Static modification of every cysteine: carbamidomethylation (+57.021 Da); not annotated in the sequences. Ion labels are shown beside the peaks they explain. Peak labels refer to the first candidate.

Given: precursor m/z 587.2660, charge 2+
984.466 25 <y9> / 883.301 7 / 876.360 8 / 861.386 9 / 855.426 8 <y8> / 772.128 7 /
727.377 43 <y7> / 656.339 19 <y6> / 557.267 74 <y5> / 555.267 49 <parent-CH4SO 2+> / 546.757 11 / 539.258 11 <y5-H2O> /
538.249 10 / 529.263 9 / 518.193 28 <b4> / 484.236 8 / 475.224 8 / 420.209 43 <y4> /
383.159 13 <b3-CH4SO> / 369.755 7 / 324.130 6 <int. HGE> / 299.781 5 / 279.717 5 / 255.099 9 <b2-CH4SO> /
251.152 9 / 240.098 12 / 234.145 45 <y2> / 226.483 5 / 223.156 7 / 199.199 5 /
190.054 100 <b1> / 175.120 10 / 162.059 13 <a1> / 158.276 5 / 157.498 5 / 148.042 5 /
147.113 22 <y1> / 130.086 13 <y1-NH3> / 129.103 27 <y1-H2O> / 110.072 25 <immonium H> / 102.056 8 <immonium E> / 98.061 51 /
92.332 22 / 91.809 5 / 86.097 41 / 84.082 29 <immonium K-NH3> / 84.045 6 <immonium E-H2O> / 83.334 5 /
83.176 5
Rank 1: [+42.0106]-M[+15.9949]EQAVHGESK
Conf.: 0.99
Mods: acetylation on the N-terminus and oxidation on M1
Monoisotopic mass: 1172.5132 Da
Error: +3.6 ppm
Matched intensity: 68%
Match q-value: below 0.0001
Protein match: Sterol-4-alpha-carboxylate 3-dehydrogenase, decarboxylating (Nsdhl, Q9R1J0)
Position in protein: 1-10
Observed mass: 1172.517 Da

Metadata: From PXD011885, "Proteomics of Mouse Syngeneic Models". The biological material was derived from Mus musculus. Sample details: strain: RENCA; tumor type: renal cancer; extract: membrane-enriched fraction. The digest was prepared with trypsin. Precursors were fragmented using HCD; instrument: Q Exactive.